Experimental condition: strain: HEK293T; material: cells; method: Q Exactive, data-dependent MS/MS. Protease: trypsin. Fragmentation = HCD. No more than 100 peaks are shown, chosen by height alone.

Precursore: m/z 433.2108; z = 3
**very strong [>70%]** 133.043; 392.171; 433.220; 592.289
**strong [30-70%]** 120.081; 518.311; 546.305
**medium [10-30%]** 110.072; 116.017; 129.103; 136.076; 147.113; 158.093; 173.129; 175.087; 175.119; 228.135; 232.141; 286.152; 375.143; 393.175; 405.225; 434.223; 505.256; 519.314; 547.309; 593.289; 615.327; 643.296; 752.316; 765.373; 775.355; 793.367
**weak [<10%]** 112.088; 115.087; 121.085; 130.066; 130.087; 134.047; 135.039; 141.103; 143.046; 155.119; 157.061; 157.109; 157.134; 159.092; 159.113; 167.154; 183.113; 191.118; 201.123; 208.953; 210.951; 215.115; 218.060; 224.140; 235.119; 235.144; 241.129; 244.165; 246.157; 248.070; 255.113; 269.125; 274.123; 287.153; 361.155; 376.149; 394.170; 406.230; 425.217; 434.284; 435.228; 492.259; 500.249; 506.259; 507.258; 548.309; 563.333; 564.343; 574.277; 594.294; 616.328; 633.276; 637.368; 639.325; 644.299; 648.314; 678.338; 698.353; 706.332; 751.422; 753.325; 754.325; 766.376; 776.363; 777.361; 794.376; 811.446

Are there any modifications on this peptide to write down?
Yes, report carbamidomethylation on C5 and carbamidomethylation on C8.

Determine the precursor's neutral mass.
1296.611 Da, where the mass equals 3 times (m/z − 1.00728).

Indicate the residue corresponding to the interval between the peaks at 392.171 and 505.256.
The interval measures 113.085 and matches leucine or isoleucine (L/I), residue mass 113.084.

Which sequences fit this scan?
REFIC(+57.02)SIC(+57.02)GR 99%

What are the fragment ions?
392.171 y3; 133.043 imm(C(cam)); 592.289 y5; 546.305 b4; 120.081 imm(F); 518.311 a4; 405.225 a3; 505.256 y4; 175.119 y1; 286.152 b2; 593.289 y5 isotope; 547.309 b4 isotope; 752.316 y6; 173.129 int. SI-CO; 232.141 y2; 393.175 y3 isotope; 519.314 a4 isotope; 375.143 y3-NH3; 793.367 b6; 158.093 y1-NH3; 775.355 b6-H2O; 765.373 a6; 506.259 y4 isotope; 753.325 y6 isotope; 706.332 b5; 794.376 b6 isotope; 406.230 a3 isotope; 594.294 y5 2nd isotope; 157.109 y1-H2O; 201.123 int. SI; 776.363 b6-H2O isotope; 183.113 int. SI-H2O; 112.088 imm(R-NH3); 766.376 a6 isotope; 218.060 int. C(+57.02)G; 121.085 imm(F) isotope; 574.277 y5-H2O; 215.115 y2-NH3; 274.123 int. IC(+57.02); 248.070 int. C(+57.02)S; 754.325 y6 2nd isotope; 269.125 b2-NH3; 548.309 b4 2nd isotope; 376.149 y3-NH3 isotope; 287.153 b2 isotope; 134.047 imm(C(cam)) isotope; 361.155 int. IC(+57.02)S; 507.258 y4 2nd isotope; 777.361 b6-H2O 2nd isotope; 678.338 a5

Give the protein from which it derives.
Zinc finger and BTB domain-containing protein 11 (ZBTB11, O95625), residues 649 to 658.